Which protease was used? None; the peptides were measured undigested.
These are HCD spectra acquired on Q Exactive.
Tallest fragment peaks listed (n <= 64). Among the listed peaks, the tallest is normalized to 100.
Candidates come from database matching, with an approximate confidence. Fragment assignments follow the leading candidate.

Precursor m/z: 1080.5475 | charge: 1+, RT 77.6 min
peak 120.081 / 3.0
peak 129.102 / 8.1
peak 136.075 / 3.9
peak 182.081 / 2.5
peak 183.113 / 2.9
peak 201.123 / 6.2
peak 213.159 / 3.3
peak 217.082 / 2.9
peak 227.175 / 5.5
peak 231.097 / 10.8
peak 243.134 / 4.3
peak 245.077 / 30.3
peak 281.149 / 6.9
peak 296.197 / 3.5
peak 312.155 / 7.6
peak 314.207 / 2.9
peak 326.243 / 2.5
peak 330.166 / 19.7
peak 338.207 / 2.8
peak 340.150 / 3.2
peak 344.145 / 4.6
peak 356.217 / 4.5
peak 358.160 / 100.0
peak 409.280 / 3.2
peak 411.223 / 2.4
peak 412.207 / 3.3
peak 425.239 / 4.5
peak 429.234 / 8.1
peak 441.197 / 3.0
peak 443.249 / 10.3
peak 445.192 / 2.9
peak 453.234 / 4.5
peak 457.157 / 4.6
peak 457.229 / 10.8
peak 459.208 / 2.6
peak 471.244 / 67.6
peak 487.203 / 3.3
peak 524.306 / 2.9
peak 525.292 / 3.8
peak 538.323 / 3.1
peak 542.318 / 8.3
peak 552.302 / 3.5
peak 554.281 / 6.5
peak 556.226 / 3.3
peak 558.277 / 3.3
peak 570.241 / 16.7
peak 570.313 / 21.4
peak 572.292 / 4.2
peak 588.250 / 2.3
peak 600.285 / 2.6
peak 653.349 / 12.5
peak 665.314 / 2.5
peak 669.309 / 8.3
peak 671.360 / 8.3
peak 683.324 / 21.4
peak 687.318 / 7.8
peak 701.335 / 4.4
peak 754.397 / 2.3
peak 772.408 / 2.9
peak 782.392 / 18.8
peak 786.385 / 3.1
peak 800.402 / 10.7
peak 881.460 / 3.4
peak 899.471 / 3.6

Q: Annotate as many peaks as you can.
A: 182.081 is y1 | 281.149 is y2 | 245.077 is b2 | 358.160 is b3 | 471.244 is b4 | 570.313 is b5 | 671.360 is b6 | 800.402 is b7 | 899.471 is b8 | 453.234 is b4-H2O | 552.302 is b5-H2O | 653.349 is b6-H2O | 782.392 is b7-H2O | 881.460 is b8-H2O | 217.082 is a2 | 330.166 is a3 | 443.249 is a4 | 542.318 is a5 | 772.408 is a7 | 183.113 is VT-H2O internal | 201.123 is VT internal | 213.159 is LV internal | 227.175 is LL internal | 231.097 is TE internal | 243.134 is EL internal | 296.197 is LVT-H2O internal | 314.207 is LVT internal | 326.243 is LLV internal | 338.207 is ELL-H2O internal | 356.217 is ELL internal | 429.234 is VTEV internal | 136.075 is imm(Y)

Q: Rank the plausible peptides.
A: DELLVTEVY
Match probability: 99%

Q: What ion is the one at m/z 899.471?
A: The ion observed at m/z 899.471 is b8. It represents the first 8 residues (DELLVTEV), charge 1+.

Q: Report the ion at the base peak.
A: What appears at m/z 358.160 is b3, namely the first 3 residues (DEL), charge 1+.

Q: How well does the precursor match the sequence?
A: The calculated m/z comes out at 1080.5459, for an error of +1.5 ppm.